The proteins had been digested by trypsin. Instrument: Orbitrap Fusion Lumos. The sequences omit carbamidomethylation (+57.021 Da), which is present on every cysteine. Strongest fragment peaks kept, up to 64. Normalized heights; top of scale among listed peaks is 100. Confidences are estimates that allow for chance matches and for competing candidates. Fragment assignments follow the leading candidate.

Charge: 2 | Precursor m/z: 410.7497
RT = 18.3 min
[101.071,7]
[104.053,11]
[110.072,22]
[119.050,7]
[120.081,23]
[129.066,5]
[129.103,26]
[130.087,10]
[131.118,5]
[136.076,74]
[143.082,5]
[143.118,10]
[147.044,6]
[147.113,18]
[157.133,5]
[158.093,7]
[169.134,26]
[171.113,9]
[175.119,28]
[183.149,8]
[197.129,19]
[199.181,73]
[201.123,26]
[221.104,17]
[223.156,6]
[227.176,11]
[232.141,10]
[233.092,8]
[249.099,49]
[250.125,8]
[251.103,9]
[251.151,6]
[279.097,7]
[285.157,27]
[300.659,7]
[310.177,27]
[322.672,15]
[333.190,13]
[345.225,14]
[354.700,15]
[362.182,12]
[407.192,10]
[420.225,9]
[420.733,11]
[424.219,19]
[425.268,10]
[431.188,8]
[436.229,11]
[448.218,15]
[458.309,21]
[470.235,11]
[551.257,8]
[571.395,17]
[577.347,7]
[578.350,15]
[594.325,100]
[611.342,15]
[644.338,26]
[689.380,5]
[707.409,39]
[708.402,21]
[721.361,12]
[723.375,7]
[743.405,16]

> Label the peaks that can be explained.
129.103 (y1-H2O), 130.087 (y1-NH3), 136.076 (imm Y), 147.113 (y1), 199.181 (a2), 227.176 (b2), 285.157 (int(GLN)), 310.177 (y2), 407.192 (y3-NH3), 424.219 (y3), 448.218 (int(GLNY)), 594.325 (y5), 707.409 (y6)

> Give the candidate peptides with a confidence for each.
- IIGLNYK - 0.98